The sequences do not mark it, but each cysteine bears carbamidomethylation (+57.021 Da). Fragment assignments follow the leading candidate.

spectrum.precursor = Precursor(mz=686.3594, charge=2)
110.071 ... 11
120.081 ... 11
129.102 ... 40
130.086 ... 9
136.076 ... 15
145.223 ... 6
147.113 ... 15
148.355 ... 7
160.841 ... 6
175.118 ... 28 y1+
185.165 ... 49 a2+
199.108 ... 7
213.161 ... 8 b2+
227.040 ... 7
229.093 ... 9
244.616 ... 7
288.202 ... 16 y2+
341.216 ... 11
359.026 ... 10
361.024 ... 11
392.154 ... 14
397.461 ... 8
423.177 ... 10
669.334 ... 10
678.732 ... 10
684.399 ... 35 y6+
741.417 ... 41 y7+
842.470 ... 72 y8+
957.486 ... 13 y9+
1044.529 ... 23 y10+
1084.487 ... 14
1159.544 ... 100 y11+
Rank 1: LVDSDTGPGEILR, 99%
Modified residues: none
Monoisotopic mass: 1370.7042 Da
Mass error: +0.1 ppm
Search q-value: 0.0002
Source protein: Cartilage oligomeric matrix protein isoform X1 (LOC413782, A0A7M7R6Q1)
Location: 1039-1051
Measured neutral mass: 1370.704 Da

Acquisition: Species of origin: Apis mellifera. The peptides result from digestion with trypsin. MS/MS acquired on Q Exactive.